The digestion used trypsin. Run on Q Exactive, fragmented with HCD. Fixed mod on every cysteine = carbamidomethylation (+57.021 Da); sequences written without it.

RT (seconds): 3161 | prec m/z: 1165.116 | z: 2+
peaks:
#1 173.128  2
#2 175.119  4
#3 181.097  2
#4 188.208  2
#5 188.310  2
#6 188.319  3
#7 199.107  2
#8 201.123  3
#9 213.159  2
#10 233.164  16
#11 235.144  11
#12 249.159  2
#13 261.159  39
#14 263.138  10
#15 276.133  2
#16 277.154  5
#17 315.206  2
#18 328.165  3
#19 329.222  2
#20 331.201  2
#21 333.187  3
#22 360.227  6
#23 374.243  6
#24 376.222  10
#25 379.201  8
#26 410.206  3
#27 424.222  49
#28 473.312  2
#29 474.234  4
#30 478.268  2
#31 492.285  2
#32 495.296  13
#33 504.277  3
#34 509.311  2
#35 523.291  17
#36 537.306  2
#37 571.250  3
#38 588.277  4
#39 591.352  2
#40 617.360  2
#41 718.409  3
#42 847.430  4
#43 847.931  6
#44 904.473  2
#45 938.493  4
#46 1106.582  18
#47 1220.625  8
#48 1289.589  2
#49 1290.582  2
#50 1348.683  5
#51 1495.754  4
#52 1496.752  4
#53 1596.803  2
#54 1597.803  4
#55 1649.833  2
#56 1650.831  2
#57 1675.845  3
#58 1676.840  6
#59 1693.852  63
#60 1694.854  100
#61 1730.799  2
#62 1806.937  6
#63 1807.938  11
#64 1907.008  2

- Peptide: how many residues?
  The peptide has 20 residues.

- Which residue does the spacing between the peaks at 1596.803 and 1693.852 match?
  Difference 97.049, in line with proline (P) (residue mass 97.053).

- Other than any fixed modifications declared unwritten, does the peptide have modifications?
  No, there is none to report.

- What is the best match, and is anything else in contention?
  FLYVIPTFQNPAGYTLSLER
How sure: high, 99%

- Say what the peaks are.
  internal LS-CO	173.128
y1	175.119
internal PT-H2O	181.097
internal PT	199.107
internal LS	201.123
internal VI	213.159
a2	233.164
internal YV-CO	235.144
internal LY-CO	249.159
b2	261.159
internal YV	263.138
internal FQ	276.133
internal LY	277.154
internal LYV	376.222
b3	424.222
internal PTFQ	474.234
a4	495.296
y4	504.277
b4	523.291
internal PTFQN	588.277
y5	617.360
y6	718.409
y15++	847.430
y15++ isotope	847.931
y8	938.493
y10	1106.582
y11	1220.625
y12	1348.683
y13	1495.754
y13 isotope	1496.752
y14	1596.803
y14 isotope	1597.803
y15-H2O	1675.845
y15-NH3	1676.840
y15	1693.852
b15-H2O	1694.854
y16	1806.937
b16-H2O	1807.938

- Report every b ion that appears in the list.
  b2, b3 and b4.

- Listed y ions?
  y1, y4, y5, y6, y8, y10, y11, y12, y13, y14, y15 and y16.

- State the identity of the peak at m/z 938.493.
  m/z 938.493 is due to y8, that is, the last 8 residues (GYTLSLER), charge 1+.